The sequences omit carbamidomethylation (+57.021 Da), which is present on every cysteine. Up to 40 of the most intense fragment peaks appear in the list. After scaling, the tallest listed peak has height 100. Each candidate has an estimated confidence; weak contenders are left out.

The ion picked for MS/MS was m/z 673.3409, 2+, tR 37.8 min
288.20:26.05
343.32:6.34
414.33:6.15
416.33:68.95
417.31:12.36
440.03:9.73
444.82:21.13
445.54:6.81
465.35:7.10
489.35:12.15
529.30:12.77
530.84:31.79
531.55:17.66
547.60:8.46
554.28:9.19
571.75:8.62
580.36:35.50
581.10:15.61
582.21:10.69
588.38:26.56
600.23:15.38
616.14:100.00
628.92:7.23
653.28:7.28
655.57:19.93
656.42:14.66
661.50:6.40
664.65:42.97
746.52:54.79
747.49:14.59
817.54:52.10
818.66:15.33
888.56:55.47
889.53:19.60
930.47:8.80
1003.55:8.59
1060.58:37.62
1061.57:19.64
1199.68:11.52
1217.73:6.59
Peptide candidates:
1. DAVGDAAASGDLRK (very high)
Modifications: none
Monoisotopic mass: 1344.6634 Da
Cleavages seen: 10 of 13
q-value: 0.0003
Protein: 30S ribosomal protein S1 (rpsA, A0A7G6RH38)
Measured neutral mass: 1344.667 Da
Matched peaks:
- 616.14: y13²⁺
- 416.33: y3
- 888.56: y9
- 746.52: y7
- 817.54: y8
- 664.65: precursor-H2O²⁺
- 1060.58: y11
- 580.36: y12²⁺
- 530.84: y11²⁺
- 588.38: y5
- 444.82: y9²⁺
- 1061.57: y11 M+1
- 889.53: y9 M+1
- 600.23: b7
- 818.66: y8 M+1
- 747.49: y7 M+1
- 529.30: b6
- 417.31: y3 M+1
- 1199.68: b13
- 930.47: b11
- 1003.55: y10
- 653.28: b8-H2O
- 343.32: b4

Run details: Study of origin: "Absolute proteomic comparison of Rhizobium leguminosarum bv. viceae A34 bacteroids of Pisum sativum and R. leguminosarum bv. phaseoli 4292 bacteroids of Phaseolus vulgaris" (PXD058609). Conditions of this sample: material: root nodule bacteroids. The protease here was trypsin. Data were collected with CID fragmentation on LTQ Orbitrap. Fragments were measured at unit resolution, so match them within 0.5 m/z.